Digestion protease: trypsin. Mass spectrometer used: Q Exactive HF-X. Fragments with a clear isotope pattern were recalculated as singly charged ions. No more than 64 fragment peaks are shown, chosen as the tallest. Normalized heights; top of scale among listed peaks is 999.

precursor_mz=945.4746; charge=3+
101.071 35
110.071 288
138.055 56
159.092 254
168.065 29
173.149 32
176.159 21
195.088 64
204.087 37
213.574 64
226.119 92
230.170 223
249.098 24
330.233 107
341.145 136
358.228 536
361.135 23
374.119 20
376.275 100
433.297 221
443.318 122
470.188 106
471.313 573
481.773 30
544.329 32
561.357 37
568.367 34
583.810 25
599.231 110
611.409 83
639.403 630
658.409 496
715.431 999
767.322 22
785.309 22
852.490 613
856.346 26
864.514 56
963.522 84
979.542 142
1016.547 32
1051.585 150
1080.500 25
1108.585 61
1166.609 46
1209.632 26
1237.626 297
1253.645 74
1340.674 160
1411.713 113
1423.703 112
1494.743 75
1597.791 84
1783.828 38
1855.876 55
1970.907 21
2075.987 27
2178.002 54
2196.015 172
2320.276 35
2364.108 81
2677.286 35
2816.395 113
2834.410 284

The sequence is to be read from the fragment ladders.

With m/z 945.4746 and charge 3+, the precursor has a neutral mass of 2833.402 Da.

We read the y series from the C-terminus, starting from water plus a proton (19.018):
y1 376.275: +357.257 = K(+229.16)
y2 433.297: +57.022 = G
y3 561.357: +128.060 = Q
y4 658.409: +97.052 = P
y5 715.431: +57.022 = G
y6 852.490: +137.059 = H
y8 1051.585: +199.095 = possibly A + Q
y9 1166.609: +115.024 = D
y10 1253.645: +87.036 = S
y11 1340.674: +87.029 = S
y12 1411.713: +71.039 = A
y13 1597.791: +186.078 = W
y15 1855.876: +258.085 = a gap consistent with E + E
y16 1970.907: +115.031 = D
y18 2196.015: +225.108 = possibly P + Q
y20 2364.108: +168.093 = possibly A + P
Whole peptide (MH+) minus the last y ion: 470.30 = possibly L/I + Q, after taking off the terminal +229.16

b series, reading in from the N-terminus, initial value a proton (1.007):
b1 358.228: +357.221 = Q with the terminal +229.16
b2 471.313: +113.085 = L/I
b3 568.367: +97.054 = P
b4 639.403: +71.036 = A
b6 864.514: +225.111 = possibly P + Q
b7 979.542: +115.028 = D
b8 1108.585: +129.043 = E
b9 1237.626: +129.041 = E
b10 1423.703: +186.077 = W
b11 1494.743: +71.040 = A
b? 1783.828: +289.085 = possibly C(+57.02) + E

Sequence with mass gaps: (tmt)-QLPA(225.111 Da)DEEWASSD(199.095 Da)HGPQGK(tmt). I and L are not distinguished.

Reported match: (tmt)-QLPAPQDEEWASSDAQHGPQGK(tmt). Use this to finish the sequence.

Gap 225.111 -> PQ (225.111)
Gap 199.095 -> AQ (199.096)
Total: 2833.404 Da calculated, 2833.402 Da from the precursor.

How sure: confident, 99%
Matched peaks: Q immonium (101.071), H immonium (110.071), W immonium (159.092), int(HG) (195.088), int(PQ) (226.119), whole tag (230.170), a1 (330.233), int(PQD) (341.145), b1 (358.228), int(ASSD) (361.135), int(DEE) (374.119), y1 (376.275), y2 (433.297), a2 (443.318), int(PQDE) (470.188), b2 (471.313), y3-NH3 (544.329), y3 (561.357), b3 (568.367), y9++ (583.810), int(PQDEE) (599.231), a4 (611.409), b4 (639.403), y4 (658.409), y5 (715.431), int(PQDEEW) (785.309), y6 (852.490), b6 (864.514), y7-NH3 (963.522), b7 (979.542), y8 (1051.585), b18-NH3++ (1080.500), b8 (1108.585), y9 (1166.609), a9 (1209.632), b9 (1237.626), y10 (1253.645), y11 (1340.674), y12 (1411.713), b10 (1423.703), b11 (1494.743), y13 (1597.791), b14 (1783.828), y15 (1855.876), y16 (1970.907), y18-H2O (2178.002), y18 (2196.015), y20 (2364.108), precursor (2834.410)